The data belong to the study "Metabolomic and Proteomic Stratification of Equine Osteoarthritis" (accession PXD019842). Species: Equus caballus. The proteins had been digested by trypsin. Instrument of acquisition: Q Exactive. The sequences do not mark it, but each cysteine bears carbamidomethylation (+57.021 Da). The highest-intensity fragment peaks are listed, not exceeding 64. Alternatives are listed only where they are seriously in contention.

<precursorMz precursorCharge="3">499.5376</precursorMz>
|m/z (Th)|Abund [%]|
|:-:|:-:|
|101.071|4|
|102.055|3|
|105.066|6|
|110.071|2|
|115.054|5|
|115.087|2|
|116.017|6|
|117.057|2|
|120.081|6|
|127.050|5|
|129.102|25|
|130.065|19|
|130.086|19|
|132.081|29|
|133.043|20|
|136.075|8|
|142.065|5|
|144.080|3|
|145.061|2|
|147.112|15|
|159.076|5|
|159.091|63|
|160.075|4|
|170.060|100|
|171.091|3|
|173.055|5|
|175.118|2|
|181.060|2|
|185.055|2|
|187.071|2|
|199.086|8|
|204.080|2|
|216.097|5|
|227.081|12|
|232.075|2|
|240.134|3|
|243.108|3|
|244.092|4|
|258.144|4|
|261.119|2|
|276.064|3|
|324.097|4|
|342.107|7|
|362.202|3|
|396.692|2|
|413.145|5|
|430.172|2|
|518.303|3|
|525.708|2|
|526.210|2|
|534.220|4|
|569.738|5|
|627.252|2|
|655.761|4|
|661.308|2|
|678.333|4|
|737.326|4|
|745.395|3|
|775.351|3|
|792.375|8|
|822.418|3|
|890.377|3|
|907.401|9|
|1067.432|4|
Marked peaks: 147.112 = y1+ +K | 362.202 = y3+ +SQ | 518.303 = y4+ +R | 678.333 = y5+ +C | 792.375 = y6+ +N | 396.692 = y6++ | 907.401 = y7+ +D | 1067.432 = y8+ +C | 534.220 = y8++ | 569.738 = y9++ +A | 627.252 = y10++ +D | 655.761 = y11++ +G | 430.172 = b4+ | 129.102 = y1-H2O+ | 130.086 = y1-NH3+ | 258.144 = y2-NH3+ | 661.308 = y5-NH3+ | 775.351 = y6-NH3+ | 890.377 = y7-NH3+ | 525.708 = y8-NH3++ | 244.092 = GDA internal | 101.071 = immonium Q | 133.043 = immonium C(cam) | 159.091 = immonium W | 526.210 = y8-NH3++ iso1
Rank 1: WGDACDNCRSQK - 99%
Molecular formula: C58H89N21O22S2
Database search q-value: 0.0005